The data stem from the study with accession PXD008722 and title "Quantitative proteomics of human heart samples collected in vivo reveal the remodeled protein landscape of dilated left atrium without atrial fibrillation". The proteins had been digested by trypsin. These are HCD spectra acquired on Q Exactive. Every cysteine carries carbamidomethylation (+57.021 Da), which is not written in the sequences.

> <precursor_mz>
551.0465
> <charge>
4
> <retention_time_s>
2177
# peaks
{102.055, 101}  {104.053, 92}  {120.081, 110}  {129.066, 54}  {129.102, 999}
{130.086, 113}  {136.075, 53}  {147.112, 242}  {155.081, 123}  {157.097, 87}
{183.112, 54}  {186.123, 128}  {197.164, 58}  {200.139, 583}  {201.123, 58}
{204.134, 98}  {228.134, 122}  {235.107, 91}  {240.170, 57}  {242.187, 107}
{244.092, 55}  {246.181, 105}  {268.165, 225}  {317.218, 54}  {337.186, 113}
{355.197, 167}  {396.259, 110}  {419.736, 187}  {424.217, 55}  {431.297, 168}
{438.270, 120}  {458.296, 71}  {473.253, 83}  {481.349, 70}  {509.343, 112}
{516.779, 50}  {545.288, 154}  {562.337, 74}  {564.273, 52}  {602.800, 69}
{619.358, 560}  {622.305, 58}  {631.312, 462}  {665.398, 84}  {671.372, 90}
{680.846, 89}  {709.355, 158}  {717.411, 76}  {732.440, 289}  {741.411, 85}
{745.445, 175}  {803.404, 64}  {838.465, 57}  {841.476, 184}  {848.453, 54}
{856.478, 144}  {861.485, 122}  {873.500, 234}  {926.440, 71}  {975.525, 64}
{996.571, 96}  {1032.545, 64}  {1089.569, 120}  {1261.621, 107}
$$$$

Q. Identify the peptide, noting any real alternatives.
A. KIPGISSTGVGDGGNELGMGKVK
How sure: confident
Could also be: none

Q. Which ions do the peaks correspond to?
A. {"147.112": "y1", "246.181": "y2", "431.297": "y4", "562.337": "y5", "619.358": "y6", "732.440": "y7", "861.485": "y8", "975.525": "y9", "1032.545": "y10", "516.779": "y10++", "1089.569": "y11", "545.288": "y11++", "602.800": "y12++", "1261.621": "y13", "631.312": "y13++", "680.846": "y14++", "709.355": "y15++", "803.404": "y17++", "242.187": "b2", "396.259": "b4", "509.343": "b5", "841.476": "b9", "129.102": "y1-H2O", "130.086": "y1-NH3", "622.305": "y13-H2O++", "665.398": "b7-H2O", "481.349": "a5", "155.081": "int PG", "157.097": "int GV", "183.112": "int IS-H2O", "186.123": "int GK", "201.123": "int IS", "244.092": "int NE", "268.165": "int IPG", "355.197": "int PGIS", "102.055": "immonium E", "104.053": "immonium M"}

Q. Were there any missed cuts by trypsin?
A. 2 skipped, after K1 and K21.